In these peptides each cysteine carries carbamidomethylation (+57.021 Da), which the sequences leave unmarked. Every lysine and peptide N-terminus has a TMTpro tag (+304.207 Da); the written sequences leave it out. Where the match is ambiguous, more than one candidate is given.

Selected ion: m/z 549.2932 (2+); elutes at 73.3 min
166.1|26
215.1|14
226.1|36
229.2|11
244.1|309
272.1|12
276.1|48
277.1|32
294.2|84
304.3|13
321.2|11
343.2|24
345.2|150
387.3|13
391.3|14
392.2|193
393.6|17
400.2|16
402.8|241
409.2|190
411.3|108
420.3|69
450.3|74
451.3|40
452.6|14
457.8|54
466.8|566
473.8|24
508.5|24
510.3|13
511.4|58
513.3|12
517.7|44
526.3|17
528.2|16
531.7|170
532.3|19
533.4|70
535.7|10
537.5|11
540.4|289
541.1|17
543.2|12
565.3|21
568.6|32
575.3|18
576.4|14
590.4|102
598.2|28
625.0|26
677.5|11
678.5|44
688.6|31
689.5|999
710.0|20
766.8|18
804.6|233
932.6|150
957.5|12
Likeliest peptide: DLGVDQF
Confidence: almost certain
Close rivals: none found
Elemental formula: C43[13C]7H77N9[15N]2O16; Calculated mass: 1096.5725 Da; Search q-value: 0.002; Neutral mass: 1096.572 Da
Fragment assignments:
166.1|26 y1
215.1|14 ?
226.1|36 ?
229.2|11 ?
244.1|309 ?
272.1|12 ?
276.1|48 y2-H2O
277.1|32 ?
294.2|84 y2
304.3|13 ?
321.2|11 ?
343.2|24 ?
345.2|150 ?
387.3|13 ?
391.3|14 ?
392.2|193 y3-NH3 or a1
393.6|17 ?
400.2|16 ?
402.8|241 ?
409.2|190 y3
411.3|108 ?
420.3|69 b1
450.3|74 ?
451.3|40 ?
452.6|14 ?
457.8|54 ?
466.8|566 ?
473.8|24 ?
508.5|24 ?
510.3|13 ?
511.4|58 ?
513.3|12 ?
517.7|44 ?
526.3|17 ?
528.2|16 ?
531.7|170 ?
532.3|19 ?
533.4|70 b2
535.7|10 ?
537.5|11 ?
540.4|289 p-H2O^2
541.1|17 ?
543.2|12 ?
565.3|21 y5
568.6|32 ?
575.3|18 ?
576.4|14 ?
590.4|102 b3
598.2|28 ?
625.0|26 ?
677.5|11 ?
678.5|44 y6
688.6|31 ?
689.5|999 b4
710.0|20 ?
766.8|18 ?
804.6|233 b5
932.6|150 b6
957.5|12 ?

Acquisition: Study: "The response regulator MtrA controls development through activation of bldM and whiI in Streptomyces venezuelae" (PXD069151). The sample was sourced from Streptomyces venezuelae. Sample conditions: strain: NRRL B-65442; material: mycelium from agar colonies; time: 5 days; mixed channels: wild type and mtrA deletion, each on MYM agar and R2YE agar; genome: NZ_CP018074.1. The sample was digested using trypsin. Mass spectrometer Orbitrap Eclipse, fragmentation CID. Fragment masses are of low resolution, good to about 0.5 m/z.